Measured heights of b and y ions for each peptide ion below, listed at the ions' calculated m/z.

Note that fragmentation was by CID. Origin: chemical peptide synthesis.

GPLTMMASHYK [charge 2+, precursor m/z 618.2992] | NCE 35
268.1656, 1200 b3
310.1761, 2199 y2
369.2133, 1600 b4
434.1962, 100 y7²⁺
447.2350, 1400 y3
484.7201, 1200 y8²⁺
500.2537, 1300 b5
534.2671, 5400 y4
541.2621, 1200 y9²⁺
545.2465, 100 b10²⁺
589.7885, 1600 y10²⁺
605.3042, 5000 y5
631.2942, 400 b6
702.3314, 1000 b7
736.3447, 9799 y6
789.3633, 400 b8
867.3851, 9701 y7
926.4222, 3401 b9
968.4329, 9999 y8
1081.5168, 1899 y9
1089.4856, 2400 b10

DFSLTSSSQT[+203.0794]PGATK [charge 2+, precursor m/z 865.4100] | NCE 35
248.1605, 200 y2
263.1026, 100 b2
319.1976, 200 y3
350.1347, 400 b3
376.2191, 200 y4
463.2187, 300 b4
473.2718, 9999 y5
564.2664, 1100 b5
634.3043, 200 y11²⁺
651.2985, 900 b6
690.8463, 100 y12²⁺
734.3623, 200 y13²⁺
738.3304, 800 b7
777.3989, 100 y6
807.8965, 500 y14²⁺
825.3625, 600 b8
953.4211, 2099 b9
992.4895, 500 y8
1079.5215, 400 y9
1166.5536, 800 y10
1257.5481, 600 b10
1267.6012, 600 y11
1380.6853, 1100 y12

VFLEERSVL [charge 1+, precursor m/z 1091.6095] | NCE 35
360.2282, 300 b3
474.3035, 3899 y4
489.2708, 500 b4
603.3461, 9999 y5
618.3134, 600 b5
732.3887, 900 y6
774.4145, 6498 b6
845.4727, 1100 y7
861.4465, 3100 b7
960.5149, 3701 b8
992.5411, 500 y8

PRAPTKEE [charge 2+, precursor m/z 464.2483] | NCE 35
148.0604, 200 y1
211.6292, 200 b4²⁺
253.6265, 100 y4²⁺
254.1611, 900 b2
277.1030, 600 y2
325.1983, 500 b3
326.2005, 1200 b6²⁺
390.7218, 9999 b7²⁺
405.1980, 600 y3
415.7220, 1000 y7²⁺
422.2510, 300 b4
506.2457, 300 y4
523.2987, 1600 b5
603.2985, 300 y5
651.3937, 5698 b6
674.3356, 800 y6
780.4363, 400 b7

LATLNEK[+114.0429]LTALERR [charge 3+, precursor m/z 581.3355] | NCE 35
166.1137, 200 y2²⁺
175.1190, 300 y1
185.1284, 500 b2
286.1761, 500 b3
322.6956, 100 y5²⁺
331.2201, 200 y2
373.2194, 200 y6²⁺
399.2602, 100 b4
429.7614, 200 y7²⁺
442.7455, 400 b7²⁺
460.2627, 200 y3
499.2875, 300 b8²⁺
513.3031, 100 b5
549.8113, 600 b9²⁺
550.8304, 900 y8²⁺
573.3467, 1000 y4
615.3517, 1100 y9²⁺
642.3457, 200 b6
644.3839, 600 y5
672.3731, 5800 y10²⁺
706.3932, 200 b12²⁺
728.9152, 2800 y11²⁺
745.4315, 200 y6
779.4390, 9999 y12²⁺
784.4437, 400 b13²⁺
814.9576, 3401 y13²⁺
884.4836, 200 b7

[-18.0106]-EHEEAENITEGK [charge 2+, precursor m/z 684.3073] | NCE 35
204.1343, 1200 y2
249.0982, 5200 b2
333.1768, 1000 y3
378.1408, 4499 b3
434.2245, 5698 y4
507.1834, 7201 b4
547.3086, 1700 y5
560.2618, 500 y10²⁺
578.2205, 6098 b5
628.7913, 200 y11²⁺
661.3515, 6000 y6
707.2631, 3899 b6
790.3941, 7402 y7
821.3060, 3401 b7
861.4312, 9999 y8
934.3901, 6498 b8
990.4738, 6298 y9
1035.4377, 700 b9
1119.5165, 5898 y10
1164.4803, 1800 b10
1221.5018, 500 b11

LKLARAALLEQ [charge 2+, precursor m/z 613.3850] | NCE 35
242.1863, 600 b2
276.1190, 600 y2
355.2704, 300 b3
389.2031, 1000 y3
419.2871, 300 b8²⁺
426.3075, 200 b4
475.8291, 1100 b9²⁺
502.2871, 1000 y4
540.3504, 9999 b10²⁺
556.8430, 1400 y10²⁺
573.3243, 700 y5
582.4086, 1400 b5
644.3614, 300 y6
653.4457, 500 b6
724.4828, 2300 b7
800.4625, 800 y7
837.5669, 4599 b8
871.4996, 900 y8
950.6509, 6201 b9
984.5837, 3701 y9
1079.6935, 4499 b10

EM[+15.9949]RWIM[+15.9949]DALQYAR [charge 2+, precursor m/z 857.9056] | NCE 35
409.2194, 100 y3
433.1864, 100 b3
497.7097, 200 b7²⁺
537.2780, 200 y4
619.2657, 100 b4
650.3621, 100 y5
653.7996, 100 b10²⁺
721.3992, 3899 y6
732.3497, 200 b5
770.8498, 200 b12²⁺
793.3843, 9999 y12²⁺
836.4261, 800 y7
983.4615, 200 y8
994.4121, 1800 b7
1096.5455, 100 y9
1178.5333, 200 b9
1282.6249, 200 y10
1540.6923, 200 b12